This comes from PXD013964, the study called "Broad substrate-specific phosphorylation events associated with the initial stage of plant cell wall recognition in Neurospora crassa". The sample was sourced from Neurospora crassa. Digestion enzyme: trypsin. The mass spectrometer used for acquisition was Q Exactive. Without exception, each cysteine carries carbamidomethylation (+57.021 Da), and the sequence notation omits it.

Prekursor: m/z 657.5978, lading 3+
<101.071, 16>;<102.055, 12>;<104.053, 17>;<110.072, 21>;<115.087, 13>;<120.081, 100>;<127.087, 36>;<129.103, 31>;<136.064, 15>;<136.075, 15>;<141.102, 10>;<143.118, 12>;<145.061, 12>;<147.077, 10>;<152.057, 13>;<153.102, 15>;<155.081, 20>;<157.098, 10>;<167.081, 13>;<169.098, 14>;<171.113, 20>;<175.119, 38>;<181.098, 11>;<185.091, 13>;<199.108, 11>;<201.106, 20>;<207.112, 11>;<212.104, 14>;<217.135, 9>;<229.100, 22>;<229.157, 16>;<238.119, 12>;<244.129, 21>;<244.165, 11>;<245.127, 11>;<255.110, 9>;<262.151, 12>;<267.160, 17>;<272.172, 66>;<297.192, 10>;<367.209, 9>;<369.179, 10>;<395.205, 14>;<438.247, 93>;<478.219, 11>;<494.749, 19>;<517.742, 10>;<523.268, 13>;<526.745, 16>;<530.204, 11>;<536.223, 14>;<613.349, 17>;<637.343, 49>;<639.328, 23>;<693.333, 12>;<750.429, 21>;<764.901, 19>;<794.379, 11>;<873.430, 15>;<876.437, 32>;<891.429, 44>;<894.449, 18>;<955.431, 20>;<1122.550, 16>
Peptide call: SGS[+79.9663]QGMSFGPPTSM[+15.9949]FNSR
How sure: 40%
Competing matches: SGSQGMS[+79.9663]FGPPTSM[+15.9949]FNSR, probability 40%; S[+79.9663]GSQGMSFGPPTSM[+15.9949]FNSR, probability 10%
The doubt is over which residue is modified.
Source protein: MIF4G domain-containing protein (NCU07868, U9WGE0)
Residues: 1453-1470
Organism: Neurospora crassa
Neutral mass: 1969.772 Da
Labelled peaks for the leading candidate: 175.12 y1 +R | 262.15 y2 +S | 523.27 y4 +FN | 955.43 y8 | 478.22 y8^2+ | 526.75 y9^2+ +P | 145.06 b2 +SG | 245.13 y2-NH3 | 693.33 y6-CH4SO | 794.38 y7-CH4SO | 891.43 y8-CH4SO | 494.75 y9-CH4SO^2+ | 517.74 y9-H2O^2+ | 530.20 b6-H3PO4 | 101.07 imm. Q | 104.05 imm. M | 120.08 imm. F